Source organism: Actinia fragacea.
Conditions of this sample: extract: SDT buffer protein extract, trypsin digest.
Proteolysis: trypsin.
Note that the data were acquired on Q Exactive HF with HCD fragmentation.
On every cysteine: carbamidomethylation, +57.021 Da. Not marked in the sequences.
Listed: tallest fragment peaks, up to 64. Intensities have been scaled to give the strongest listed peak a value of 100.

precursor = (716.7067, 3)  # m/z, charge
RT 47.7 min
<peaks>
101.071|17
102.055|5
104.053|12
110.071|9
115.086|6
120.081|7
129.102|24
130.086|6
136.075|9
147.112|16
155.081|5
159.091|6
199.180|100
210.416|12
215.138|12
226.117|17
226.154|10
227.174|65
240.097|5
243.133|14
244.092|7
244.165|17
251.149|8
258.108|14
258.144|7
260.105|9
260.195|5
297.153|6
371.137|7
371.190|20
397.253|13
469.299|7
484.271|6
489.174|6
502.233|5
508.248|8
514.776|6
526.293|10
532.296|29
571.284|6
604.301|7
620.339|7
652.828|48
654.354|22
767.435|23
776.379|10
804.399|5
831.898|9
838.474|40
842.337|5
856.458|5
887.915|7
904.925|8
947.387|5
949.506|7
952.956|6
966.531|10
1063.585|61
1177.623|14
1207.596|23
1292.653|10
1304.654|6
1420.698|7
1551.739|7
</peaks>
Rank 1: IIIEQMQDNPQAIQEHLK (confident, 99%)
Elemental formula: C93H154N26O30S
Calculated mass: 2147.1045 Da
Explained intensity: 76%
Bond coverage: 16 of 17
Protein: Stress-induced-phosphoprotein 1 (LOC116296946, A0A6P8I070)
Location: 515-532
Observed mass: 2147.098 Da
Residues the ladder does not order: none
Labelled peaks:
Imm-Q 101.071
Imm-E 102.055
Imm-M 104.053
Imm-H 110.071
y1-H2O 129.102
y1-NH3 130.086
y1 147.112
a2 199.180
int(IE-CO) 215.138
int(PQ) 226.117
b2 227.174
int(EQ-H2O) 240.097
int(IE) 243.133
int(QD) 244.092
int(HL) 251.149
int(EQ) 258.108
int(QM) 260.105
y2 260.195
int(PQA) 297.153
int(IEQ) 371.190
y3 397.253
b4 469.299
int(IIEQ) 484.271
int(MQDN) 489.174
int(IEQM) 502.233
int(IQEH) 508.248
y4 526.293
y9++ 532.296
y5 654.354
y6 767.435
y13++ 776.379
y14-NH3++ 831.898
y7 838.474
b7 856.458
y15++ 904.925
y8-NH3 949.506
y16-NH3++ 952.956
y8 966.531
y9 1063.585
y10 1177.623
y11 1292.653
y12 1420.698
y13 1551.739